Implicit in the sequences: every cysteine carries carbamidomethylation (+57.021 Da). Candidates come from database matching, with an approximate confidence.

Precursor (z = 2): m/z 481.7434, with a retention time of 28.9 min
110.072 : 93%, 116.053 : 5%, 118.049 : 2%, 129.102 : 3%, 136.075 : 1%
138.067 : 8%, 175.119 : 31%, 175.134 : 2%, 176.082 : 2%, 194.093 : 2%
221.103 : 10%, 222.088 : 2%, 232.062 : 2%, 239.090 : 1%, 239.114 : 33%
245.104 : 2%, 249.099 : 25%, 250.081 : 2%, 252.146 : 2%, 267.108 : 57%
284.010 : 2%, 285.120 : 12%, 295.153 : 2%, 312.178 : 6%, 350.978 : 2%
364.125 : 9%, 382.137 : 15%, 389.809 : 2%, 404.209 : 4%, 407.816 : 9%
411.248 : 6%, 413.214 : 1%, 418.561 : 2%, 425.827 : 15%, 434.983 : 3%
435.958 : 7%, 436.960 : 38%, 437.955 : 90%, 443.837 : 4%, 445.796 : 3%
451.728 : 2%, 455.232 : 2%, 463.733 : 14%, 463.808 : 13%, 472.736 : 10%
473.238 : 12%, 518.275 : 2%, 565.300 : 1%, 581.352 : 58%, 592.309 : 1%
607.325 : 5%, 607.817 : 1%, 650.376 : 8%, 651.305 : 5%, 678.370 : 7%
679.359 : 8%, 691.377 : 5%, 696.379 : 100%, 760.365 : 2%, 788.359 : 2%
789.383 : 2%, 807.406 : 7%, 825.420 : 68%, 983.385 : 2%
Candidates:
#1 HEN(deam)GIVHR, firm, 99%
Formula: C40H63N15O13
Theoretical neutral mass: 961.4730 Da
Precursor error: -0.8 ppm
Observed mass: 961.472 Da
Order not fixed by the main ion series: G4-I5
Fragment annotation:
175.12: y1 +R
312.18: y2 +H
411.25: y3 +V
581.35: y5 +GI
696.38: y6 +N(deam)
825.42: y7 +E
413.21: y7 2+
267.11: b2 +HE
382.14: b3 +N(deam)
651.31: b6 +GIV
295.15: y2-NH3
679.36: y6-NH3
807.41: y7-H2O
404.21: y7-H2O 2+
249.10: b2-H2O
364.13: b3-H2O
239.11: a2
472.74: prec-H2O 2+
110.07: Imm-H
473.24: prec-H2O 2+ isotope

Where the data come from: Sample organism: Homo sapiens. Note that fragmentation was by HCD.